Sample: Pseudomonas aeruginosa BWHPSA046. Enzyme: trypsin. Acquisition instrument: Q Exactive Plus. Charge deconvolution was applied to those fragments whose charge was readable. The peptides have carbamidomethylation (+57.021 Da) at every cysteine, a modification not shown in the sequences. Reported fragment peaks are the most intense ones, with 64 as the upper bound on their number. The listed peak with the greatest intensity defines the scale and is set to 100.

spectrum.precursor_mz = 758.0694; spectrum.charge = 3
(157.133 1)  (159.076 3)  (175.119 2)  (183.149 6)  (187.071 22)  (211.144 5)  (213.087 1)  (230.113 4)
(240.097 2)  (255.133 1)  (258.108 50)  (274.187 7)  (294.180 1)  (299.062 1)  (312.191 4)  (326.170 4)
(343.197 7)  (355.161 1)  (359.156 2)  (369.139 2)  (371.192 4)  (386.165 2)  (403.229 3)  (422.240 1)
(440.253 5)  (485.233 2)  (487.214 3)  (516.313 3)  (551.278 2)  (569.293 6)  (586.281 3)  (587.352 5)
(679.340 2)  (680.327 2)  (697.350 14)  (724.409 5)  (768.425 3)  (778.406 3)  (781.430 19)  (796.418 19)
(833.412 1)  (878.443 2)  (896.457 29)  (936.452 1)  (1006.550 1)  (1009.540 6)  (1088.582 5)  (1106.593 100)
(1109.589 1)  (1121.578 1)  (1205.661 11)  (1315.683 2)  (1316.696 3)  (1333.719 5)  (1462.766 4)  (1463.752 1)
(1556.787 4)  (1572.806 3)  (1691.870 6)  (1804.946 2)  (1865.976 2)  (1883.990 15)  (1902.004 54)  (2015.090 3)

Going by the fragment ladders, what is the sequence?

Precursor m/z 758.0694 at 3+ works out to 2271.186 Da neutral mass.

y series read C-terminus first; origin at water plus a proton (19.018):
y1 175.119: +156.101 = R
y2 274.187: +99.068 = V
y3 403.229: +129.042 = E
y4 516.313: +113.084 = L/I
y5 587.352: +71.039 = A
y6 724.409: +137.057 = H
y7 781.430: +57.021 = G
y8 896.457: +115.027 = tentatively D
y9 1009.540: +113.083 = L/I
y10 1106.593: +97.053 = P
y11 1205.661: +99.068 = V
y12 1333.719: +128.058 = Q
y13 1462.766: +129.047 = E
y15 1691.870: +229.104 = possibly Q + T (order not shown)
y16 1804.946: +113.076 = L/I
y17 1902.004: +97.058 = P
y18 2015.090: +113.086 = L/I
Step from the last y ion to MH+: 257.10 = possibly A + W, or E + Q (order not shown)

b series, N-terminal residue first, counted from a proton (1.007):
b? 187.071: +186.064 = possibly W, or A + D, or E + G (order not shown)
b? 258.108: +71.037 = A
b? 371.192: +113.084 = L/I

These steps get as far as [186.064]ALPL[229.104]EQVPL[115.027]GHALEVR, leaving the gaps open. L stands for leucine or isoleucine, which have the same mass.

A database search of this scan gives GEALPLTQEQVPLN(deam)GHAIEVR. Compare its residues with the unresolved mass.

186.064 = GE (calculated 186.064)
229.104 = TQ (calculated 229.106)
115.027 = N(deam) (calculated 115.027)
Total: 2271.186 Da calculated, 2271.186 Da from the precursor.

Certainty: 0.95
Marked peaks: {"y1": 175.12, "y2": 274.19, "y3": 403.23, "y4": 516.31, "y5": 587.35, "y5^2+": 294.18, "y6": 724.41, "y7": 781.43, "y8": 896.46, "y9": 1009.54, "y10": 1106.59, "y11": 1205.66, "y12": 1333.72, "y13": 1462.77, "y15": 1691.87, "y16": 1804.95, "y17": 1902.00, "y18": 2015.09, "b2": 187.07, "b3": 258.11, "b4": 371.19, "y8-H2O": 878.44, "y10-H2O": 1088.58, "y12-NH3": 1316.70, "y14-H2O": 1572.81, "y17-H2O": 1883.99, "b3-H2O": 240.10, "a2": 159.08, "a3": 230.11, "a4": 343.20, "internal LP-CO": 183.15, "internal LP": 211.14, "internal PLT": 312.19, "internal PLN(deam)": 326.17, "internal TQE": 359.16, "internal QEQ": 386.17, "internal PLTQ": 440.25, "internal QEQV": 485.23, "internal TQEQ": 487.21, "internal PLTQE": 569.29, "internal PLTQEQ": 697.35}